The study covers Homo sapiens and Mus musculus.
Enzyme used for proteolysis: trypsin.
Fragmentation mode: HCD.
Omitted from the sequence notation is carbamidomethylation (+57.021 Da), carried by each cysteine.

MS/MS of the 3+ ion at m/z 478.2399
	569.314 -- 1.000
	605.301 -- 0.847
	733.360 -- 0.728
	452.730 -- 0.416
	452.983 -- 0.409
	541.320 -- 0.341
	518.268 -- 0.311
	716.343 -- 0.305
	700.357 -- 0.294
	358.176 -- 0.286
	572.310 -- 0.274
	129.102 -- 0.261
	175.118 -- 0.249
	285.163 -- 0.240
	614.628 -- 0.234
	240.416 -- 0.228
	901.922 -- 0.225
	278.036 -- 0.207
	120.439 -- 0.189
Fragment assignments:
175.12,y1 +R
518.27,y4 +SQQ
605.30,y5 +S
733.36,y6 +Q
285.16,b2 +RQ
569.31,b5 +VQG
700.36,b6 +M
358.18,y6-18^2
541.32,a5
Suggested sequence: RQVQGMQSSQQR - very strong, 99%
Mods: none | Precursor mass error: -1.5 ppm | Explained intensity: 61% | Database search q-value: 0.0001 | Neutral mass: 1431.698 Da | Order taken from the database: R1-Q2, V3-G5, S9-Q11